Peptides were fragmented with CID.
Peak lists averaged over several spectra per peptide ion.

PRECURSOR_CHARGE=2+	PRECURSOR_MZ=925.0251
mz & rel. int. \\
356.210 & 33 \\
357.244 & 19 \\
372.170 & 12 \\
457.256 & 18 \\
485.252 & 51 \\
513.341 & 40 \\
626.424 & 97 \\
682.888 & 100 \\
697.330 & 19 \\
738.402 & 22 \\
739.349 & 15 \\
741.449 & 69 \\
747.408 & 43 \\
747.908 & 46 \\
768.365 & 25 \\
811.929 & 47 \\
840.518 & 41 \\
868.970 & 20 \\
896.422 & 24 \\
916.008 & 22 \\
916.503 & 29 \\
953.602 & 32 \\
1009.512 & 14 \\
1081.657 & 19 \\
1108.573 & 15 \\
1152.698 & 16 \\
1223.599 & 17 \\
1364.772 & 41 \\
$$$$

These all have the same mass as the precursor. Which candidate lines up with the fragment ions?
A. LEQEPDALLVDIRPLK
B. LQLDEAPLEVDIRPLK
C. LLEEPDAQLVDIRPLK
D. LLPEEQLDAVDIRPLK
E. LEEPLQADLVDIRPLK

C fits best. Number of matched b and y ions: 10 for A, 9 for B, 20 for C, 9 for D and 11 for E.

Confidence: almost certain
What each peak is: 357.24 y3, 513.34 y4, 626.42 y5, 741.45 y6, 840.52 y7, 953.60 y8, 1081.66 y9, 1152.70 y10, 1364.77 y12, 682.89 y12++, 747.41 y13++, 811.93 y14++, 356.21 b3, 485.25 b4, 697.33 b6, 768.37 b7, 896.42 b8, 1009.51 b9, 1108.57 b10, 1223.60 b11, 457.26 a4, 916.01 p-H2O++, 916.50 p-NH3++, 372.17 internal LEE, 747.91 y13++ M+1